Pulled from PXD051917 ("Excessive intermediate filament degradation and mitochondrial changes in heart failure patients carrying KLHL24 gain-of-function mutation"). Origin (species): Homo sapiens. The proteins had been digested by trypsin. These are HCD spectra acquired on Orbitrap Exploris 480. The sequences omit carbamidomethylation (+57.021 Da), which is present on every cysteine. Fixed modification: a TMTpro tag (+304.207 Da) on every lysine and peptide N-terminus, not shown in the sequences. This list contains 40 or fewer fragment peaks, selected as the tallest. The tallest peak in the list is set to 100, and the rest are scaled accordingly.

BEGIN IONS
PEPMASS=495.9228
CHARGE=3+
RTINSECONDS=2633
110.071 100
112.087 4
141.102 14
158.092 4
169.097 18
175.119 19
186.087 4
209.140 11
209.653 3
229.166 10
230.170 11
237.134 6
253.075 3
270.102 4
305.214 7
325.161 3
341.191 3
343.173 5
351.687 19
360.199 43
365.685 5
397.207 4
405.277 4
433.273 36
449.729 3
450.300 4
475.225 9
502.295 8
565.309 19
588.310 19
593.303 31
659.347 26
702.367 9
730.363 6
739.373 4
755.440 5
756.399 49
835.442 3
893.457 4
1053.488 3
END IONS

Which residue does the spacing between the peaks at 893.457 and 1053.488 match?
A residue mass of 160.031, that of cysteine (C) with carbamidomethylation, matches the observed gap of 160.031.

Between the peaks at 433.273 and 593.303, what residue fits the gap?
Difference 160.030, in line with cysteine (C) with carbamidomethylation (residue mass 160.031).

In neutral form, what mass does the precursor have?
Taking the proton mass 1.00728 off the m/z and then multiplying by 3 gives 1484.747 Da.

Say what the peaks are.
{"175.119": "y1", "360.199": "y3", "475.225": "y4", "588.310": "y5", "659.347": "y6", "756.399": "y7", "893.457": "y8", "1053.488": "y9", "433.273": "b1", "593.303": "b2", "730.363": "b3", "365.685": "b3^2", "449.729": "b5^2", "158.092": "y1-NH3", "343.173": "y3-NH3", "739.373": "y7-NH3", "405.277": "a1", "565.309": "a2", "702.367": "a3", "141.102": "int PA-CO", "169.097": "int PA", "186.087": "int GQ", "397.207": "int PALD", "110.071": "imm. H", "112.087": "imm. R-NH3", "305.214": "tag ion"}

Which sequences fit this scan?
  QCHPALDGQR	high, 99%